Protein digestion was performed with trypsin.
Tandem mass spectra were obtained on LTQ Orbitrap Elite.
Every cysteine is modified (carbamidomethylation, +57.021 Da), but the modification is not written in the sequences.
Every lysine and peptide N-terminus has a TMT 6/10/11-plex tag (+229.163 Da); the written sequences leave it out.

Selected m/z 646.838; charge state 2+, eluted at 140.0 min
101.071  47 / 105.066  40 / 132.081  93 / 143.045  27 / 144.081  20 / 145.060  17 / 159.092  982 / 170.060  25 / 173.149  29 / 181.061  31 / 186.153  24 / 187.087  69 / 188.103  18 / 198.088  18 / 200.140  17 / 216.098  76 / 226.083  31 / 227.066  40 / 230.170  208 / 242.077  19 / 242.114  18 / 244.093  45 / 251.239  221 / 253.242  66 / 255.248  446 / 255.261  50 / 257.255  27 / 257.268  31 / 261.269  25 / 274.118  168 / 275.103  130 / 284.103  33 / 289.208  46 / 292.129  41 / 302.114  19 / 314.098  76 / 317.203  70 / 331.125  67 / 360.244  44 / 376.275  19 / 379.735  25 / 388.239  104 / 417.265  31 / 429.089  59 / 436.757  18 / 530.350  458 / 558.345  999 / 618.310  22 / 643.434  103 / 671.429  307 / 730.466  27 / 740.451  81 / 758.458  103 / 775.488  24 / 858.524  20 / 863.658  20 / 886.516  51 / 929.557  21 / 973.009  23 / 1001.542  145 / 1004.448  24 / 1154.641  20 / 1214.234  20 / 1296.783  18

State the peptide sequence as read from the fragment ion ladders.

The precursor appears at m/z 646.838 with charge 2+; its neutral mass is 1291.661 Da.

b series, N-terminal residue first, counted from a proton (1.007):
b1 317.203: +316.196 = S with the terminal +229.16
b2 388.239: +71.036 = A
b4 558.345: +170.106 = a gap, perhaps A + V, or G + L/I
b5 671.429: +113.084 = L/I
b6 758.458: +87.029 = S
b7 886.516: +128.058 = Q
b8 1001.542: +115.026 = D
From the end of the b ladder to the whole peptide (MH+, less water): 273.12 = a gap, perhaps C(+57.02) + L/I, or S + W

Partial sequence: SA<gap 170.106>LSQD<gap 273.12>. Read L as L or I.

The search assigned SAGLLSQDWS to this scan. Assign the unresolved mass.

170.106 = GL (calculated 170.106)
273.12 = WS (calculated 273.111)
Its calculated mass is 1291.661 Da, and the precursor gives 1291.661.

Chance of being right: 99%
Annotation: imm(Q) (101.07); imm(W) (159.09); int. SQ-CO (188.10); int. SQ-H2O (198.09); int. SQ (216.10); whole tag (230.17); int. QD (244.09); y2-H2O (274.12); a1 (289.21); y2 (292.13); int. DW (302.11); b1 (317.20); int. SQD (331.13); a2 (360.24); b2 (388.24); a3 (417.27); a4 (530.35); b4 (558.35); a5 (643.43); b5 (671.43); a6 (730.47); b6-H2O (740.45); b6 (758.46); a7 (858.52); b7 (886.52); b8 (1001.54)